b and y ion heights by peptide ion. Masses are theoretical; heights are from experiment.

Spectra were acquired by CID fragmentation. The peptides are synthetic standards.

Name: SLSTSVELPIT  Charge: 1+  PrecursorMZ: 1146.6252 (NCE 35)
[
    1027.567=64 [b10]
    946.509=5 [y9]
    914.483=12 [b9]
    859.477=3 [y8]
    817.430=100 [b8]
    704.346=16 [b7]
    671.397=3 [y6]
    575.304=5 [b6]
    572.329=5 [y5]
    476.235=3 [b5]
    443.286=12 [y4]
    330.202=4 [y3]
]

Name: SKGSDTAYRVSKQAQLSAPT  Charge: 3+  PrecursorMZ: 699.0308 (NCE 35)
[
    939.987=100 [b18++]
    911.968=3 [y17++]
    904.469=10 [b17++]
    868.452=2 [y16++]
    860.952=7 [b16++]
    810.363=3 [b8]
    804.410=3 [b15++]
    740.381=1 [b14++]
    647.299=1 [b7]
    640.833=1 [b12++]
    616.330=3 [y6]
    475.215=2 [b5]
    217.118=6 [y2]
]

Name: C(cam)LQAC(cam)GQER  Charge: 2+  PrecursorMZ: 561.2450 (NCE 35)
[
    961.452=1 [y8]
    947.371=5 [b8]
    848.368=100 [y7]
    818.328=6 [b7]
    720.309=94 [y6]
    690.270=3 [b6]
    649.272=56 [y5]
    633.248=15 [b5]
    489.242=42 [y4]
    481.230=4 [y8++]
    473.218=24 [b4]
    432.220=6 [y3]
    424.688=12 [y7++]
    402.181=39 [b3]
    360.658=1 [y6++]
    325.140=1 [y5++]
    304.162=9 [y2]
    274.122=31 [b2]
    175.119=3 [y1]
]